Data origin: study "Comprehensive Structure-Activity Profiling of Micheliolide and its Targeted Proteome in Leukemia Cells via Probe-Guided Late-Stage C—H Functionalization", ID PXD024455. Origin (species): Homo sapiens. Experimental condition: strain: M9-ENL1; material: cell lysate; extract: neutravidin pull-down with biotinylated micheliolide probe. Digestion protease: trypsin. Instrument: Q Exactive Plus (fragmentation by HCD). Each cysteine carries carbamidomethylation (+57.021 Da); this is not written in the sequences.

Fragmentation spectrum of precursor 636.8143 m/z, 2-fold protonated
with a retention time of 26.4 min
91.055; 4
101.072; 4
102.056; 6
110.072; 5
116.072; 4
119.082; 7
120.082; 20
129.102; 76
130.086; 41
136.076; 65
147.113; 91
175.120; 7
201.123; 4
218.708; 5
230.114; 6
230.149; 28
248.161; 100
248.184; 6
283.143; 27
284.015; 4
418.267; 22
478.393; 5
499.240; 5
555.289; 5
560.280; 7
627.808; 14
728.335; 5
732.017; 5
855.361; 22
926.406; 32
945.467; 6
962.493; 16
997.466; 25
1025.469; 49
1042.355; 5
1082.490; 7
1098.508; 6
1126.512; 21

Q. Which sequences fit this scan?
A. YFSERGDAVTK, 99%

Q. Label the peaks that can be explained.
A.
248.16 y2
147.11 y1
129.10 y1-H2O
136.08 immonium Y
1025.47 b9
130.09 y1-NH3
926.41 b8
230.15 y2-H2O
283.14 a2
855.36 b7
418.27 y4
1126.51 b10
120.08 immonium F
962.49 y9
627.81 p-H2O²⁺
102.06 immonium E
945.47 y9-NH3
555.29 y10²⁺
201.12 internal VT